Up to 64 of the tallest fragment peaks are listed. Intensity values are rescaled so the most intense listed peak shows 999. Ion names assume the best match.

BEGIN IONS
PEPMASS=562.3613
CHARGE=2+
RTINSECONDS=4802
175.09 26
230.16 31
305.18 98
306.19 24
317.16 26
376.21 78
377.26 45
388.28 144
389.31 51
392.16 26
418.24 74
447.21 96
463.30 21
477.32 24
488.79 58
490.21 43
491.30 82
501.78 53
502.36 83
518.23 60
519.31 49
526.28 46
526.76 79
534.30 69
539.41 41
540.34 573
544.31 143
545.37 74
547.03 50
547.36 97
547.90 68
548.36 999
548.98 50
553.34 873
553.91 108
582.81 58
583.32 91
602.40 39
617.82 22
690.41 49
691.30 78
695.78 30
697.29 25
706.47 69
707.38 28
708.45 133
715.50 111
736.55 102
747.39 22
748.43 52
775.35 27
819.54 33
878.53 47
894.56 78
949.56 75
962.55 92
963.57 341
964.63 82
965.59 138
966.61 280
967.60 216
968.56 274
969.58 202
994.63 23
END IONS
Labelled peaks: y1 +R = 175.09, y6 = 706.47, b1 +(+304.21)-L = 418.24, b3 +AL = 602.40, b4 +L = 715.50, b5 +Y = 878.53, b6 +A = 949.56, y3-NH3 = 392.16, prec-H2O 2+ = 553.34, y6 iso1 = 707.38
First choice: (+304.21)-LALLYAR
Est. probability: 0.90
Modifications: a TMTpro tag on the N-terminus
Molecular formula: C47[13C]7H91N11[15N]2O12
Theoretical neutral mass: 1122.7086 Da
Precursor mass error: -0.5 ppm
Measured neutral mass: 1122.708 Da
Stretches of unproven order: A2-L3

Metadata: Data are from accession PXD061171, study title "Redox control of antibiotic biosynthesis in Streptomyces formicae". The origin of the sample is Streptomyces formicae. Conditions of this sample: material: whole-cell biomass; medium: SFM agar; time: 5 days growth. Digest: trypsin. The instrument in this experiment was Orbitrap Eclipse; ions were fragmented by CID. Expect fragment mass errors of up to 0.5 m/z.